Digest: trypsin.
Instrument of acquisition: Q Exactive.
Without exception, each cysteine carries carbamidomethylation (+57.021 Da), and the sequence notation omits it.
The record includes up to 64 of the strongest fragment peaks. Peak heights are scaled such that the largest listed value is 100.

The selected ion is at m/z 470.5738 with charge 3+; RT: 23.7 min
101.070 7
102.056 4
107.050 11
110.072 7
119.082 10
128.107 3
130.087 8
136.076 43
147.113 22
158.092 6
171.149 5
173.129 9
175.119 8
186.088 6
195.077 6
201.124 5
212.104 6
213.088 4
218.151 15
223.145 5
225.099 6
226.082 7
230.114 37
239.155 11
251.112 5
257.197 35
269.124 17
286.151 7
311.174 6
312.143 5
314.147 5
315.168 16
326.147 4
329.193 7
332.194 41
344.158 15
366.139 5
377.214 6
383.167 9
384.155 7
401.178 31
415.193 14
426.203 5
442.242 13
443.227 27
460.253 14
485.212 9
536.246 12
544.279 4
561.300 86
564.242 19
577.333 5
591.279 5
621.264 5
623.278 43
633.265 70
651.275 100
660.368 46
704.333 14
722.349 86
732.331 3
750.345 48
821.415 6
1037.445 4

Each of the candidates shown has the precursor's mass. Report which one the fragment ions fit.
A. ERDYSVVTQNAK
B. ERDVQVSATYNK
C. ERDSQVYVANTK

Which one? A, ERDYSVVTQNAK.

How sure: high
Ions assigned: 101.070 -> immonium Q | 102.056 -> a1 | 130.087 -> y1-NH3 | 136.076 -> immonium Y | 147.113 -> y1 | 158.092 -> int(NA-CO) | 186.088 -> int(NA) | 201.124 -> y2-NH3 | 212.104 -> int(TQ-H2O) | 218.151 -> y2 | 230.114 -> int(TQ) | 269.124 -> b2-NH3 | 286.151 -> b2 | 314.147 -> int(QNA) | 315.168 -> y3-NH3 | 326.147 -> int(TQN-H2O) | 332.194 -> y3 | 344.158 -> int(TQN) | 383.167 -> b3-H2O | 384.155 -> b3-NH3 | 401.178 -> b3 | 415.193 -> int(TQNA) | 442.242 -> y4-H2O | 443.227 -> y4-NH3 | 460.253 -> y4 | 536.246 -> a4 | 544.279 -> y5-NH3 | 561.300 -> y5 | 564.242 -> b4 | 623.278 -> a5 | 633.265 -> b5-H2O | 651.275 -> b5 | 660.368 -> y6 | 722.349 -> a6 | 732.331 -> b6-H2O | 750.345 -> b6